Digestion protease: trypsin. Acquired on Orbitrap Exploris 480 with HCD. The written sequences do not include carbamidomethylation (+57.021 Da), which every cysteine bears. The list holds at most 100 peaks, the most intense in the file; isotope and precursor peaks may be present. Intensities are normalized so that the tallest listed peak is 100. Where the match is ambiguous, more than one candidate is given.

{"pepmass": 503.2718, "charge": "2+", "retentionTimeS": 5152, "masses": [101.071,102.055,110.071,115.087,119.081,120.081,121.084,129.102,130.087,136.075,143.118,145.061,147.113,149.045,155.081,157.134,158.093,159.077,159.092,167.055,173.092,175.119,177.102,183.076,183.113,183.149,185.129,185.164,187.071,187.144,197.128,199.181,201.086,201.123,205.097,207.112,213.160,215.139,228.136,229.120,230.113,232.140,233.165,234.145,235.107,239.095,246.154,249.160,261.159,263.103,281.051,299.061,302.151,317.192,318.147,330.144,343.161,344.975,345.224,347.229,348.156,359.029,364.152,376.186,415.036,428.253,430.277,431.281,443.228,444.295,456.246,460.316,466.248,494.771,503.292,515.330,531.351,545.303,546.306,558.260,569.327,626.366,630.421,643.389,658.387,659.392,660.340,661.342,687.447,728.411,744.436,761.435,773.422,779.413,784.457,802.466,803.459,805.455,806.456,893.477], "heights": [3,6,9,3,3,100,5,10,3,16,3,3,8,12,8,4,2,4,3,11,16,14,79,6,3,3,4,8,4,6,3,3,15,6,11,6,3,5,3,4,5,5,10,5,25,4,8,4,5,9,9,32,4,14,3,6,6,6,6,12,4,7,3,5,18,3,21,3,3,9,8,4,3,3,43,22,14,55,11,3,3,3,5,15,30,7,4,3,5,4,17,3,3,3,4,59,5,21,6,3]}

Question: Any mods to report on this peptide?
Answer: No, none.

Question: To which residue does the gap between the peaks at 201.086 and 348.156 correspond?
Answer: The spacing comes out at 147.070. That corresponds to phenylalanine (F), residue mass 147.068.

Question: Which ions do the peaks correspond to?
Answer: 102.06 a1+, 120.08 immonium F, 121.08 immonium F 13C, 158.09 y1-NH3+, 173.09 a2+, 175.12 y1+, 183.08 b2-H2O+, 201.09 b2+, 246.15 y2+, 317.19 y3+, 330.14 b3-H2O+, 348.16 b3+, 376.19 FLD internal, 430.28 y4+, 431.28 y4+ 13C, 443.23 b4-H2O+, 545.30 y5+, 546.31 y5+ 13C, 558.26 b5-H2O+, 658.39 y6+, 659.39 y6+ 13C, 805.46 y7+, 806.46 y7+ 13C

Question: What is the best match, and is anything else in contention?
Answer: EAFLDIAAR
Match probability: 0.99
Alternatives: n/a

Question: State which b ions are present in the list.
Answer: b2 and b3.

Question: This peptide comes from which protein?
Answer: Thymidylate kinase (tmk, Q1MGF8, Rhizobium johnstonii), residues 174 to 182 (not unique: other genes encoding it, 1).

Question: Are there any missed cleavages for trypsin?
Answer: None present.

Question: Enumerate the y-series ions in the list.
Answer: y1, y2, y3, y4, y5, y6 and y7.